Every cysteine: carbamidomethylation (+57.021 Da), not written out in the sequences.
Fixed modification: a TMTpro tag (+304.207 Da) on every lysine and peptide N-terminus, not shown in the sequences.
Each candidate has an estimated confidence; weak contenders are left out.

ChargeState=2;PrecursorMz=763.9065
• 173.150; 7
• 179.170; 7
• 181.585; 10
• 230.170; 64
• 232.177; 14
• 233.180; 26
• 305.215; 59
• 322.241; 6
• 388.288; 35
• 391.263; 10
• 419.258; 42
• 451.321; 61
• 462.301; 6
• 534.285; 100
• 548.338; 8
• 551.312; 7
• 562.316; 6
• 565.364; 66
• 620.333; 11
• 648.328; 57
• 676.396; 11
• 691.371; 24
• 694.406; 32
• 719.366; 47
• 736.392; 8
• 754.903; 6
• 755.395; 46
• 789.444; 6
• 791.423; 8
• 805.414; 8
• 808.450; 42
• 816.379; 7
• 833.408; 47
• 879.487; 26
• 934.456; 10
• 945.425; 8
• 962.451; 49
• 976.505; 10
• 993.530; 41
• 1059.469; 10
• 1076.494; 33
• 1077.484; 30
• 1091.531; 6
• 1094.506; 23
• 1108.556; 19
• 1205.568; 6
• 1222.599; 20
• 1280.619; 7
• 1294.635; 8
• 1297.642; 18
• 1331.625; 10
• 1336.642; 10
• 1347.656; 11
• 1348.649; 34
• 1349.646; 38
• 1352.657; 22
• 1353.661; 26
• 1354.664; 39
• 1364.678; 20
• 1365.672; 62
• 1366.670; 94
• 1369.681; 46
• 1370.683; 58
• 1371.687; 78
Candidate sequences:
- NDNANENK, near certain, 99%
Chemical formula: C50[13C]14H105N15[15N]4O23
Theoretical neutral mass: 1525.7982 Da
Error: +0.2 ppm
Protein match: V-type proton ATPase subunit (PF3D7_1464700, Q8IKJ0)
Species: Plasmodium falciparum
Observed mass: 1525.798 Da
Stretches of unproven order: none
Assigned peaks:
• 173.150; 7 none
• 179.170; 7 none
• 181.585; 10 none
• 230.170; 64 none
• 232.177; 14 none
• 233.180; 26 none
• 305.215; 59 whole tag
• 322.241; 6 none
• 388.288; 35 none
• 391.263; 10 a1
• 419.258; 42 b1
• 451.321; 61 y1
• 462.301; 6 none
• 534.285; 100 b2
• 548.338; 8 y2-NH3
• 551.312; 7 none
• 562.316; 6 none
• 565.364; 66 y2
• 620.333; 11 a3
• 648.328; 57 b3
• 676.396; 11 y3-H2O
• 691.371; 24 a4
• 694.406; 32 y3
• 719.366; 47 b4
• 736.392; 8 none
• 754.903; 6 p-H2O++
• 755.395; 46 p-NH3++
• 789.444; 6 none
• 791.423; 8 y4-NH3
• 805.414; 8 a5
• 808.450; 42 y4
• 816.379; 7 b5-NH3
• 833.408; 47 b5
• 879.487; 26 y5
• 934.456; 10 a6
• 945.425; 8 b6-NH3
• 962.451; 49 b6
• 976.505; 10 y6-NH3
• 993.530; 41 y6
• 1059.469; 10 b7-NH3
• 1076.494; 33 b7
• 1077.484; 30 none
• 1091.531; 6 y7-NH3
• 1094.506; 23 none
• 1108.556; 19 y7
• 1205.568; 6 none
• 1222.599; 20 none
• 1280.619; 7 none
• 1294.635; 8 none
• 1297.642; 18 none
• 1331.625; 10 none
• 1336.642; 10 none
• 1347.656; 11 none
• 1348.649; 34 none
• 1349.646; 38 none
• 1352.657; 22 none
• 1353.661; 26 none
• 1354.664; 39 none
• 1364.678; 20 none
• 1365.672; 62 none
• 1366.670; 94 none
• 1369.681; 46 none
• 1370.683; 58 none
• 1371.687; 78 none

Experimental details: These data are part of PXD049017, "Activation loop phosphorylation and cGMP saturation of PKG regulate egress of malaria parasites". organism=Plasmodium falciparum 3D7. Conditions of this sample: strain: 3D7; material: schizonts; treatment: compound 2 for 2 h then washout for 15 min; extract: phosphopeptides (SMOAC TiO2 and Fe-NTA), high pH reversed-phase fraction; tmt mix: PKG-GFP control, pkg T695A and pkg T695E lines (rapamycin treated), 3 biological x 2 technical replicates; fraction: 4. Proteolytic enzyme: trypsin. For these measurements the instrument was Orbitrap Eclipse and fragmentation was done by HCD.